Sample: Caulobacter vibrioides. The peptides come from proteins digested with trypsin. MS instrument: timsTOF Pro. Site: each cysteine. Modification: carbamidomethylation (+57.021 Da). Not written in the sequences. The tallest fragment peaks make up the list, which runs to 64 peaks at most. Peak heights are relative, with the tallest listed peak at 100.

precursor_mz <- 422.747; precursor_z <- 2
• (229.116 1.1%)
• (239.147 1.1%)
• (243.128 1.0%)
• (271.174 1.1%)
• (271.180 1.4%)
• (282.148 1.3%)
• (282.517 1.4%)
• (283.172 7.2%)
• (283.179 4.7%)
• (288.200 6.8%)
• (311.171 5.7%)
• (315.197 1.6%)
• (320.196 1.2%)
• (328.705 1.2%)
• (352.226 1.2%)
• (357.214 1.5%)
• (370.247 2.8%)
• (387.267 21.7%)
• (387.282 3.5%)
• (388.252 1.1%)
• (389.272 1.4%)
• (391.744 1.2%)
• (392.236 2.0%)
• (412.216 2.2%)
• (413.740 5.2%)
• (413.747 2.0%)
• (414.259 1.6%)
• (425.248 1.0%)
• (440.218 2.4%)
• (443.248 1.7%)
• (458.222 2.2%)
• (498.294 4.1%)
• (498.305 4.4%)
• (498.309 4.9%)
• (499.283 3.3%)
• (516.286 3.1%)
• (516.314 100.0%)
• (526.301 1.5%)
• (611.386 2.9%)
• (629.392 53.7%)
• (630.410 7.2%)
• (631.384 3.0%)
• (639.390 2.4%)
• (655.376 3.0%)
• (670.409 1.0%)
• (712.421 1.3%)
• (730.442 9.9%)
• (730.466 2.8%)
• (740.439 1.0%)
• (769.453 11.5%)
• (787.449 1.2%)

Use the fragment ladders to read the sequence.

The precursor appears at m/z 422.747 with charge 2+; its neutral mass is 843.479 Da.

The y ions, taken from the C-terminus, build up from water plus a proton (19.018):
y2 288.200: +269.182 = a gap (could be L/I + R, in either order)
y3 387.267: +99.067 = V
y4 516.314: +129.047 = E
y5 629.392: +113.078 = L/I
y6 730.442: +101.050 = T
y7 787.449: +57.007 = G
From the final y ion to the whole peptide (MH+): 57.04 = G

From these steps alone: GGTLEV{269.182}. Each L may be isoleucine.

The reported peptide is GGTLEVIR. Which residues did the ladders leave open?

IR accounts for the 269.182 gap (calc. 269.185).
Calculated mass 843.481 Da; observed 843.479 Da.

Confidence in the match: almost certain
Fragment assignments: 229.116 int(EV), 271.174 y(2)-NH3, 288.200 y(2), 311.171 b(4)-H2O, 315.197 y(5)^2, 357.214 y(6)-NH3^2, 370.247 y(3)-NH3, 387.267 y(3), 413.740 p-H2O^2, 440.218 b(5)-H2O, 443.248 int(TLEV), 458.222 b(5), 498.305 y(4)-H2O, 499.283 y(4)-NH3, 516.314 y(4), 611.386 y(5)-H2O, 629.392 y(5), 712.421 y(6)-H2O, 730.442 y(6), 769.453 y(7)-H2O, 787.449 y(7)